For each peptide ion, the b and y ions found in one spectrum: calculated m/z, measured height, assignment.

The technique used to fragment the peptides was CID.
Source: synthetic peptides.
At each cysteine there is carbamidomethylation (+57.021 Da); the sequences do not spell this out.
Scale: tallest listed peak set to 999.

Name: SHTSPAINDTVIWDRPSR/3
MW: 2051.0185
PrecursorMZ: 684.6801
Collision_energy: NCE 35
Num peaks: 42
207.093 8 b4++
225.098 133 b2+
258.156 88 y4++
262.151 1 y2+
291.138 2 b6++
315.670 2 y5++
326.146 39 b3+
359.204 14 y3+
408.709 1 y6++
413.178 20 b4+
465.251 3 y7++
510.231 2 b5+
515.305 39 y4+
562.273 4 b11++
565.309 80 y9++
581.268 3 b6+
618.815 5 b12++
622.823 15 y10++
630.332 10 y5+
679.844 10 y11++
694.352 5 b7+
736.386 13 y12++
769.368 5 b14++
771.905 28 y13++
808.395 2 b8+
820.431 399 y14++
847.418 6 b15++
863.947 999 y15++
914.471 896 y16++
923.422 11 b9+
929.495 3 y7+
939.461 6 b17++
1024.469 2 b10+
1028.564 2 y8+
1123.538 2 b11+
1129.611 6 y9+
1236.622 1 b12+
1244.638 1 y10+
1358.681 1 y11+
1471.765 1 y12+
1537.728 15 b14+
1639.855 1 y14+

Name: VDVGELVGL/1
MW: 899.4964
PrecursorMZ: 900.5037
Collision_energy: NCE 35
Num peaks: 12
288.192 3 y3+
314.171 9 b3+
371.193 13 b4+
401.276 26 y4+
500.235 31 b5+
530.318 5 y5+
587.340 20 y6+
613.319 388 b6+
686.408 53 y7+
712.388 999 b7+
769.409 497 b8+
801.435 12 y8+

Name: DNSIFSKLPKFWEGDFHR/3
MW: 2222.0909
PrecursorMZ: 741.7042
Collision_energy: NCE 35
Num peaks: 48
230.077 42 b2+
230.127 42 y3++
312.178 12 y2+
316.151 8 y5++
317.109 50 b3+
430.193 19 b4+
453.240 2 b8++
459.246 196 y3+
473.712 32 y7++
501.766 5 b9++
547.246 49 y8++
574.273 35 y4+
577.262 17 b5+
611.294 57 y9++
631.295 287 y5+
639.348 102 b11++
659.820 232 y10++
664.294 28 b6+
716.362 213 y11++
732.388 30 b12++
760.337 199 y6+
780.410 108 y12++
792.389 28 b7+
796.909 45 b13++
823.926 348 y13++
825.420 105 b14++
882.933 159 b15++
897.460 999 y14++
905.473 121 b8+
946.417 259 y7+
954.002 218 y15++
956.467 12 b16++
997.518 212 y16++
1002.525 15 b9+
1024.997 120 b17++
1054.539 6 y17++
1093.485 150 y8+
1130.620 32 b10+
1221.580 14 y9+
1277.689 12 b11+
1318.633 92 y10+
1431.717 11 y11+
1463.768 1 b12+
1559.812 1 y12+
1592.811 1 b13+
1646.844 1 y13+
1764.859 1 b15+
1911.928 1 b16+